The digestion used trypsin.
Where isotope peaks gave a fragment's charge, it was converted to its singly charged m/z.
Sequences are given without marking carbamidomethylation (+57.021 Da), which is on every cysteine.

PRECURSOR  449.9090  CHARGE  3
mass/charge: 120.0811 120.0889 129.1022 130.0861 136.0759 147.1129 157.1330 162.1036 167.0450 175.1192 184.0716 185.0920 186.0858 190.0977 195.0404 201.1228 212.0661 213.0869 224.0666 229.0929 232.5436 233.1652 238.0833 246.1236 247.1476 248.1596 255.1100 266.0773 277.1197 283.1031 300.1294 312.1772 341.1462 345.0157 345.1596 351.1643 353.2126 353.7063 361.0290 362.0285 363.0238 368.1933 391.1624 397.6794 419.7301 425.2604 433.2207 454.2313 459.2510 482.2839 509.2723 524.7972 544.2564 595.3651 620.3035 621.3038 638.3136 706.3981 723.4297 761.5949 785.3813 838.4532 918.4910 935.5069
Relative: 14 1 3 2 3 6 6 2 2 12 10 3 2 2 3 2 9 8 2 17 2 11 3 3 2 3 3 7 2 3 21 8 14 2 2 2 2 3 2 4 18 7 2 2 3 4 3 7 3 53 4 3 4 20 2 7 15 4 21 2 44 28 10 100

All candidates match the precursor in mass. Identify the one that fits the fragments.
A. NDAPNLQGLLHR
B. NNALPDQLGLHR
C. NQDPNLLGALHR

B

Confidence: 0.99
Annotated peaks:
175.1192,y1+
312.1772,y2+
425.2604,y3+
482.2839,y4+
595.3651,y5+
723.4297,y6+
838.4532,y7+
419.7301,y7++
935.5069,y8+
524.7972,y9++
229.0929,b2+
300.1294,b3+
706.3981,y6-NH3+
353.7063,y6-NH3++
459.2510,y8-H2O++
212.0661,b2-NH3+
283.1031,b3-NH3+
185.0920,int. PD-CO
186.0858,int. NA
213.0869,int. PD
341.1462,int. PDQ
454.2313,int. LPDQ